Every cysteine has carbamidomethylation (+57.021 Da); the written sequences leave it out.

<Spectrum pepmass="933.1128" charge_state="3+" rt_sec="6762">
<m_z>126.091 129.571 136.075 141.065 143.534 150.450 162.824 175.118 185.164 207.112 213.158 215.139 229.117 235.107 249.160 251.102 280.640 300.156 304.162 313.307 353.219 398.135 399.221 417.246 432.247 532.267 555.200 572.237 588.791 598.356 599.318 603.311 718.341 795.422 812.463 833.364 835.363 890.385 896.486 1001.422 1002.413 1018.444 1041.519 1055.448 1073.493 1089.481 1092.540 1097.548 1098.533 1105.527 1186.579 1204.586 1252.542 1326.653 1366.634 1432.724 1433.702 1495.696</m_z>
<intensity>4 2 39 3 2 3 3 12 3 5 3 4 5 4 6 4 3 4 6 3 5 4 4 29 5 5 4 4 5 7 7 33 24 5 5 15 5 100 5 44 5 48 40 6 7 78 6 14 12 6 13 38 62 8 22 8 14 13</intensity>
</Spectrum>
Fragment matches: 175.118 is y1, 304.162 is y2, 417.246 is y3, 603.311 is y5, 718.341 is y6, 833.364 is y7, 890.385 is y8, 1018.444 is y9, 1089.481 is y10, 1252.542 is y11, 213.158 is b2, 598.356 is b6, 1041.519 is b10, 1204.586 is b11, 1001.422 is y9-NH3, 353.219 is b4-H2O, 1186.579 is b11-H2O, 185.164 is a2, 207.112 is int YA-CO, 229.117 is int VE, 235.107 is int YA, 300.156 is int ADI, 136.075 is immonium Y
Call: IVGTVQNVDDYVEIYAQGDDADIER, 99%
Molecular formula: C120H185N31O46; Calculated mass: 2796.3090 Da; Precursor error: +2.7 ppm; Share of listed intensity explained: 74%; Bonds covered: 14 of 24; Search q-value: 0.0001; Protein match: Acylphosphatase (acyP, Q99U83); Species: Staphylococcus aureus; Observed mass: 2796.317 Da

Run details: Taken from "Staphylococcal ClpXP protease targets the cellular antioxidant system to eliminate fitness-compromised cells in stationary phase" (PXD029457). The sample was prepared from Staphylococcus aureus. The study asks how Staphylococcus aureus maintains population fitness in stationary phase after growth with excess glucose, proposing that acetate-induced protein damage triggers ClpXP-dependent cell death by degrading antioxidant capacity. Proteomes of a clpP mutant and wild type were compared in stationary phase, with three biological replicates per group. The protease here was trypsin. Spectrometer: Orbitrap Fusion Lumos.